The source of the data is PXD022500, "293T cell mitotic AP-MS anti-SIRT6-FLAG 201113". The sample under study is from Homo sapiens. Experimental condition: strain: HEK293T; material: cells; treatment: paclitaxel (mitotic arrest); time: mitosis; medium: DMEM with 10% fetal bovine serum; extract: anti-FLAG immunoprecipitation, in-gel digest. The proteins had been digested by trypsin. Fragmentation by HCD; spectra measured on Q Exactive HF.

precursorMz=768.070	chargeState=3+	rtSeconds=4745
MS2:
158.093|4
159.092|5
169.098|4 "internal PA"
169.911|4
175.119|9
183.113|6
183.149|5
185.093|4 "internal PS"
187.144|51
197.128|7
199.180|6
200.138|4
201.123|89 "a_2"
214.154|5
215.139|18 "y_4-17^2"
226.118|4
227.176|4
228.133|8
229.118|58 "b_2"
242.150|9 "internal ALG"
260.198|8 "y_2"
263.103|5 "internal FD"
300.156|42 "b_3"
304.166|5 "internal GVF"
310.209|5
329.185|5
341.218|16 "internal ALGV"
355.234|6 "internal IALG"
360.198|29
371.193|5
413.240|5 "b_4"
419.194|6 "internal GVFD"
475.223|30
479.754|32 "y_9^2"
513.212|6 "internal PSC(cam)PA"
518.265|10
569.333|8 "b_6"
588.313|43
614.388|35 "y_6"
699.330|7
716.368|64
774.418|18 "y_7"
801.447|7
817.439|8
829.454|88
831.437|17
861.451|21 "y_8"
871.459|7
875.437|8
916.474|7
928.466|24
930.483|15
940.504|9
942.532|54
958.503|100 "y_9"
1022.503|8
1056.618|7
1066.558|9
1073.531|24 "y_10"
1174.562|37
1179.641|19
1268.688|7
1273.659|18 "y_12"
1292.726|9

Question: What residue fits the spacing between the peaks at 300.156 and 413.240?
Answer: They sit 113.084 apart, and that matches leucine or isoleucine (L/I) (residue mass 113.084).

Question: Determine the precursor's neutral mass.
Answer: 2301.188 Da, obtained as 3 × (m/z − 1.00728).

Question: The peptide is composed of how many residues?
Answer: 22 residues long.

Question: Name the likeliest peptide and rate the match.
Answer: {"DIALGVFDVVVTDPSC(cam)PASVLK": 0.99}

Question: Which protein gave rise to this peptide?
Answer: TP53-binding protein 1 (TP53BP1, Q12888), residues 1911 to 1932.

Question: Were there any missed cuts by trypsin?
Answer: Zero.

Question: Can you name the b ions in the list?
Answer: b2, b3, b4 and b6.

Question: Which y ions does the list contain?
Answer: y2, y6, y7, y8, y9, y10 and y12.